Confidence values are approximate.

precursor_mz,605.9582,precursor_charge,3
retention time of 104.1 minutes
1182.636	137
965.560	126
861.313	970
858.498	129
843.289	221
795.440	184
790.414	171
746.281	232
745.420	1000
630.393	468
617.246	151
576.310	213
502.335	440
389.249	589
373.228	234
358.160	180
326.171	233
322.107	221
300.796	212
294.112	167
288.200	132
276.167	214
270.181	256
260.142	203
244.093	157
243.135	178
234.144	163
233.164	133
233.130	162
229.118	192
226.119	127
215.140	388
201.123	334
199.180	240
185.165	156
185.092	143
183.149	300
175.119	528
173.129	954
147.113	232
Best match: KDDEEEDPLDQLITR, secure, 99%
Monoisotopic mass: 1814.8534 Da | Intensity explained: 56% | Cleavages seen: 10 of 14 | Species: Rattus norvegicus
Assigned peaks: y6 = 745.420 | b7 = 861.313 | y3 = 389.249 | y1 = 175.119 | y5 = 630.393 | y4 = 502.335 | internal IT = 215.140 | internal LD-CO = 201.123 | internal DPL = 326.171 | b6 = 746.281 | b7-H2O = 843.289 | y2 = 276.167 | internal LD = 229.118 | internal DQ = 244.093 | b5 = 617.246 | y7 = 858.498 | b2-H2O = 226.119

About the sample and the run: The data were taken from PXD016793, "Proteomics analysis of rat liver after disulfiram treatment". Sample species: Rattus norvegicus. Sample conditions: strain: Sprague-Dawley; material: liver; treatment: disulfiram; dose: 100 mg/kg body weight; medium: standard diet; time: 12 weeks. Cleavage enzyme: trypsin. Fragment spectra were generated by HCD and measured on Q Exactive.